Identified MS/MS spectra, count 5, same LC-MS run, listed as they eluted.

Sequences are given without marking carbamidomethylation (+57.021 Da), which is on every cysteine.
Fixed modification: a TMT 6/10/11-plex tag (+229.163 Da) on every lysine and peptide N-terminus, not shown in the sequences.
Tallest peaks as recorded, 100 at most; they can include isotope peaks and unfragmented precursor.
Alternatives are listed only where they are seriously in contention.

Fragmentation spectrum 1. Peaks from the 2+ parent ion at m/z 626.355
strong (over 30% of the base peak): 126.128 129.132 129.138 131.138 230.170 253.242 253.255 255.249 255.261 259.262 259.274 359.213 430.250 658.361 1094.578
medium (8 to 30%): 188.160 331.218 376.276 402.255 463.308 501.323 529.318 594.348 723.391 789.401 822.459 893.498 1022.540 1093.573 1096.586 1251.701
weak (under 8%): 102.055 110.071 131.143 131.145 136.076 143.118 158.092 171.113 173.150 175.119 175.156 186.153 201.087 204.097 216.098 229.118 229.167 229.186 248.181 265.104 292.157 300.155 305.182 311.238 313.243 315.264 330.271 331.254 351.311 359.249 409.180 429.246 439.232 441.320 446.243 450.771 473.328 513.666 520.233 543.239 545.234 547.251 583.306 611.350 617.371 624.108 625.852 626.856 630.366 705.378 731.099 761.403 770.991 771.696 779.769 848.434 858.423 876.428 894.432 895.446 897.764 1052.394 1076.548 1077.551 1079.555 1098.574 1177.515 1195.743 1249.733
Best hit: EAVEMSK
Reliability: 0.99
Protein: Small ribosomal subunit protein mS26 (MGAL_10B042736, A0A8B6G6M6)
Fragment annotation: {"230.170": "intact tag", "131.138": "reporter", "129.138": "reporter", "129.132": "reporter", "430.250": "b(2)", "658.361": "b(4)", "359.213": "b(1)", "126.128": "reporter", "529.318": "b(3)", "331.218": "a(1)", "723.391": "y(4)", "594.348": "y(3)", "463.308": "y(2)", "376.276": "y(1)", "1251.701": "p", "402.255": "a(2)", "501.323": "a(3)", "822.459": "y(5)", "893.498": "y(6)", "789.401": "b(5)", "630.366": "a(4)", "876.428": "b(6)", "848.434": "a(6)", "761.403": "a(5)", "300.155": "int(AVE)", "858.423": "b(6)-H2O", "705.378": "y(4)-H2O", "131.143": "reporter", "102.055": "imm(E)", "131.145": "reporter", "359.249": "y(1)-NH3"}

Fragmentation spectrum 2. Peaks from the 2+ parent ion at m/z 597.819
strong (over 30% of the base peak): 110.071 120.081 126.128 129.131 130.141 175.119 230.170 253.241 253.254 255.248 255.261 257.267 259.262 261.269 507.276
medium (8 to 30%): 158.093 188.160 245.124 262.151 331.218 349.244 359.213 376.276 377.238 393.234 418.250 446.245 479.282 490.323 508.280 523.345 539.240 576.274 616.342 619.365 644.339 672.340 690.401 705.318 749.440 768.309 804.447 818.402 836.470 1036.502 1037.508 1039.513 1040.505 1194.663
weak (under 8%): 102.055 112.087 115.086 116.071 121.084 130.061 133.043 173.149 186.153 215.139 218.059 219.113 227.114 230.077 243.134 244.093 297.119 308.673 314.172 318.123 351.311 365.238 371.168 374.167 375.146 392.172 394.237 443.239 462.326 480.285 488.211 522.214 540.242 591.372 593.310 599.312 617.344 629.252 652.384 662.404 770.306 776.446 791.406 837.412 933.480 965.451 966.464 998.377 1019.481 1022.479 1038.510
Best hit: FIEANESR
Reliability: 0.99
Protein: Inner nuclear membrane protein Man1 (MGAL_10B046346, A0A8B6DTL7)
Fragment annotation: {"230.170": "intact tag", "120.081": "imm(F)", "130.141": "reporter", "126.128": "reporter", "129.131": "reporter", "175.119": "y(1)", "262.151": "y(2)", "619.365": "b(3)", "377.238": "b(1)", "158.093": "y(1)-NH3", "490.323": "b(2)", "576.274": "y(5)", "690.401": "b(4)", "349.244": "a(1)", "818.402": "y(7)", "804.447": "b(5)", "245.124": "y(2)-NH3", "705.318": "y(6)", "102.055": "imm(E)", "112.087": "imm(R-NH3)", "488.211": "y(4)-NH3", "121.084": "imm(F) isotope", "591.372": "a(3)", "933.480": "b(6)", "314.172": "int(IEA)", "662.404": "a(4)", "776.446": "a(5)", "462.326": "a(2)", "374.167": "y(3)-NH3"}

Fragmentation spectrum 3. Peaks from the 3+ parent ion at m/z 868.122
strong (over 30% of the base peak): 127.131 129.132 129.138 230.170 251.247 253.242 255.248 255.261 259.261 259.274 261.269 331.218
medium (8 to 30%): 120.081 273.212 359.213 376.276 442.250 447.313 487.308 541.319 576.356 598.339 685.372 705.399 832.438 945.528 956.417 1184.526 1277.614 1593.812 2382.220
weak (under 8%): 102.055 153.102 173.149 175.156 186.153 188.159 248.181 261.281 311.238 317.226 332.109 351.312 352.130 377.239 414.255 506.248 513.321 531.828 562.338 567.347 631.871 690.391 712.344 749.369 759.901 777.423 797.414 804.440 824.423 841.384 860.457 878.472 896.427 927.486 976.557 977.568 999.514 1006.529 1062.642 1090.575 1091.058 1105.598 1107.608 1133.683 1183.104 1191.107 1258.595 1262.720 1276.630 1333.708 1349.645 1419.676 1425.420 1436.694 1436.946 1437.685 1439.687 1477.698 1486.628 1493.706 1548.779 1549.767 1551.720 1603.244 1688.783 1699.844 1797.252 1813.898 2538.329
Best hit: EM(ox)VGSFLSEDEAKEEAK
Reliability: 0.99
Protein: Cytochrome c domain-containing protein (MGAL_10B032377, A0A8B6FTB7)
Fragment annotation: {"230.170": "intact tag", "127.131": "reporter", "129.132": "reporter", "129.138": "reporter", "331.218": "a(1)", "359.213": "b(1)", "447.313": "y(2)", "376.276": "y(1)", "442.250": "b(2)-CH4SO", "685.372": "b(5)-CH4SO", "705.399": "y(4)", "576.356": "y(3)", "832.438": "b(6)-CH4SO", "598.339": "b(4)-CH4SO", "1593.812": "y(10)", "541.319": "b(3)-CH4SO", "120.081": "imm(F)", "506.248": "b(2)", "631.871": "y(7) 2+", "999.514": "y(14) 2+", "567.347": "y(6) 2+", "102.055": "imm(E)", "1062.642": "y(5)", "1262.720": "y(7)", "531.828": "y(5) 2+", "797.414": "y(10) 2+", "927.486": "y(12) 2+", "749.369": "b(5)", "1133.683": "y(6)", "896.427": "b(6)"}

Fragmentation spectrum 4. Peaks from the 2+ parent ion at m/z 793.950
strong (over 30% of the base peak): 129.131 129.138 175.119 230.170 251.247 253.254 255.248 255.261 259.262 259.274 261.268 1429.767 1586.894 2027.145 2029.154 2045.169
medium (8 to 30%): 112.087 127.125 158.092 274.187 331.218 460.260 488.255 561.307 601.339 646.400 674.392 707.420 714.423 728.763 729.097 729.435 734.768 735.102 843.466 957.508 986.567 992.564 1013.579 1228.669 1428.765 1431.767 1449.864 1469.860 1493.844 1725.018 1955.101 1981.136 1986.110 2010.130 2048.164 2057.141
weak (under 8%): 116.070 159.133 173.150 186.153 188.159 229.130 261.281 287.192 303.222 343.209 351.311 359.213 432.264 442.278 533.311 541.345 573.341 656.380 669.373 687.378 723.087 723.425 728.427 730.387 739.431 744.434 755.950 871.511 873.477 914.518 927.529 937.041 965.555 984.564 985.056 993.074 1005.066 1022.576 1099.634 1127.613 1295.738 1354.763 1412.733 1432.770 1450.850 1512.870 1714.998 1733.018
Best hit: EEIIENLGTIAR
Reliability: 0.90
Protein: Heat shock protein 75 kDa, mitochondrial (MGAL_10B063912, A0A8B6CAW2)
Fragment annotation: {"1586.894": "p", "175.119": "y(1)", "230.170": "intact tag", "129.138": "reporter", "129.131": "reporter", "127.125": "reporter", "460.260": "a(2)", "488.255": "b(2)", "957.508": "b(6)", "714.423": "b(4)", "843.466": "b(5)", "331.218": "a(1)", "601.339": "b(3)", "986.567": "y(9)", "1228.669": "b(9)", "158.092": "y(1)-NH3", "112.087": "imm(R-NH3)", "873.477": "y(8)", "359.213": "b(1)", "744.434": "y(7)", "573.341": "a(3)", "1127.613": "b(8)", "442.278": "y(4)-H2O", "229.130": "y(2)-NH3"}

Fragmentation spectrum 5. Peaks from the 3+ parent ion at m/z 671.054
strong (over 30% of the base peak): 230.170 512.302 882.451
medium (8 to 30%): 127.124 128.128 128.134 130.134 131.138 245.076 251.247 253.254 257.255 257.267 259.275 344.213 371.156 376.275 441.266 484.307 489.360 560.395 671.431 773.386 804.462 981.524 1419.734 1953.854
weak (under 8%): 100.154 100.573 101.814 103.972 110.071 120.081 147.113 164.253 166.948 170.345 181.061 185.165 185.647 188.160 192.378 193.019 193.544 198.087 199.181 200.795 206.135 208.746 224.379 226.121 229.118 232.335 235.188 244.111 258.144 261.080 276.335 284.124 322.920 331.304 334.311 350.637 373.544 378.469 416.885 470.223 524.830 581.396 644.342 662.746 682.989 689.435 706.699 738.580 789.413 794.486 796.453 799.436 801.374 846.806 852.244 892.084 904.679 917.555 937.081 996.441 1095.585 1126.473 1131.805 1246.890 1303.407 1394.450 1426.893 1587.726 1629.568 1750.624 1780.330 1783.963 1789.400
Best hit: NPAPTGDVLLDEALK
Reliability: 0.99
Protein: Golgi phosphoprotein 3 (MGAL_10B050106, A0A8B6F603)
Fragment annotation: {"882.451": "b(7)", "512.302": "b(3)", "230.170": "intact tag", "376.275": "y(1)", "489.360": "y(2)", "981.524": "b(8)", "344.213": "b(1)", "131.138": "reporter", "804.462": "y(5)", "128.134": "reporter", "371.156": "int(PTGD)", "560.395": "y(3)", "128.128": "reporter", "130.134": "reporter", "671.431": "y(4)-H2O", "484.307": "a(3)", "441.266": "b(2)", "127.124": "reporter", "917.555": "y(6)", "689.435": "y(4)", "470.223": "int(PTGDV)"}

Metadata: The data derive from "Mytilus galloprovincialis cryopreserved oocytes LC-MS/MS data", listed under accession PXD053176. The sample was prepared from Mytilus galloprovincialis. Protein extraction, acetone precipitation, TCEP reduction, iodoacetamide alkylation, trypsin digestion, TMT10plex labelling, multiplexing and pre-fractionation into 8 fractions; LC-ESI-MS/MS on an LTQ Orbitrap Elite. The sample was digested using trypsin. Acquisition was done on LTQ Orbitrap Elite.